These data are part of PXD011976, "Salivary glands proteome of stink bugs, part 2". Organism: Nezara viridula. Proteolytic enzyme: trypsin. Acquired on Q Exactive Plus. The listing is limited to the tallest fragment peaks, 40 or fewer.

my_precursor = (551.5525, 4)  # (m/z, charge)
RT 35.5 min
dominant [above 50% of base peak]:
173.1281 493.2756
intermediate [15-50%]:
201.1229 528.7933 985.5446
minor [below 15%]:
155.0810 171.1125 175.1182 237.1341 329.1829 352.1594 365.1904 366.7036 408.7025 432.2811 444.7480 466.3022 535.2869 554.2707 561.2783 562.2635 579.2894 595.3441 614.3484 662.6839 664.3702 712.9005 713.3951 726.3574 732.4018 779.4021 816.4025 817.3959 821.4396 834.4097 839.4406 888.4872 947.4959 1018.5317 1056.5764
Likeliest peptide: SIQVHVDPTGLAPGVHYATLK
Assignment confidence: 0.99
Formula: C100H159N27O29; Monoisotopic mass: 2202.1797 Da; Error: +0.5 ppm; Explained intensity: 78%; Protein: Tripeptidyl-peptidase 2 (NEZAVI_LOCUS9684, A0A9P0HEE7); Residues: 675-695; Organism: Nezara viridula; Residues whose order the peaks leave open: S1-I2, V4-V6, P8-L11, G14-V15, A18-K21
Matched peaks: 155.08 -> internal PG, 171.11 -> internal GL, 173.13 -> a2, 201.12 -> b2, 237.13 -> internal VH, 329.18 -> b3, 352.16 -> internal HVD, 365.19 -> internal QVH, 366.70 -> y6++, 432.28 -> y4, 444.75 -> y8++, 493.28 -> y9++, 528.79 -> y10++, 554.27 -> internal PGVHY, 595.34 -> y5, 664.37 -> b6, 712.90 -> y14++, 732.40 -> y6, 779.40 -> b7, 888.49 -> y8, 985.54 -> y9, 1056.58 -> y10